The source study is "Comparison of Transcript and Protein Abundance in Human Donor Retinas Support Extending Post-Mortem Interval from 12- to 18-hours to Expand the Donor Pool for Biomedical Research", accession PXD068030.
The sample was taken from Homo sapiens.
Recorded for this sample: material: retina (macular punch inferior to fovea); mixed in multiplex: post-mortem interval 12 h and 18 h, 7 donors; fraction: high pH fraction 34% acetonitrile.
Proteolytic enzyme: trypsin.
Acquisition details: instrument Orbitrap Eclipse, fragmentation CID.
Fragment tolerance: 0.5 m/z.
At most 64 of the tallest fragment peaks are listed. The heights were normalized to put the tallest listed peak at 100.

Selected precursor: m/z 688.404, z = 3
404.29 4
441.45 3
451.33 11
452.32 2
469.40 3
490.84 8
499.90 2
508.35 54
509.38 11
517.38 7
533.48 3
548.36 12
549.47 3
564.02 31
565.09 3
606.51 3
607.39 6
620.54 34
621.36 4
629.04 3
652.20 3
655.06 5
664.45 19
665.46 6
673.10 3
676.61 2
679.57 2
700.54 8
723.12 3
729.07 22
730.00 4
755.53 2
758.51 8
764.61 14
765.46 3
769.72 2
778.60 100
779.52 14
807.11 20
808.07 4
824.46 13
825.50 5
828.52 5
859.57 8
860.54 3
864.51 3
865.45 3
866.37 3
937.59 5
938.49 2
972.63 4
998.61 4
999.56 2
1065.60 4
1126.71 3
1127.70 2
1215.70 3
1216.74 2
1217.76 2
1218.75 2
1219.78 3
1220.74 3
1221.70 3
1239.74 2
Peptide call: (+304.21)-HLSLGSVQLC(+57.02)GVGK(+304.21) [0.99]
Modifications: a TMTpro tag on the N-terminus, carbamidomethylation on C10 and a TMTpro tag on K14
Share of listed intensity explained: 72%
Backbone bonds with an ion: 8 of 13
Protein: Glycogen debranching enzyme (AGL, P35573)
Residues: 1039-1052
Organism: Homo sapiens
Neutral mass: 2062.190 Da
Order taken from the database: H1-L4, G5-V7
Peak labels:
m/z 451.33: y1
m/z 452.32: y1 iso1
m/z 490.84: b7-18(2+)
m/z 499.90: b7(2+)
m/z 508.35: y2
m/z 509.38: y2 iso1
m/z 533.48: y7(2+)
m/z 564.02: b8(2+)
m/z 607.39: y3
m/z 620.54: b9(2+)
m/z 655.06: y10(2+)
m/z 664.45: y4
m/z 665.46: y4 iso1
m/z 700.54: b10(2+)
m/z 729.07: b11(2+)
m/z 755.53: b4
m/z 778.60: b12(2+)
m/z 807.11: b13(2+)
m/z 824.46: y5
m/z 825.50: y5 iso1
m/z 937.59: y6
m/z 938.49: y6 iso1
m/z 998.61: b7
m/z 999.56: b7 iso1
m/z 1065.60: y7
m/z 1126.71: b8
m/z 1127.70: b8 iso1
m/z 1221.70: b9-18
m/z 1239.74: b9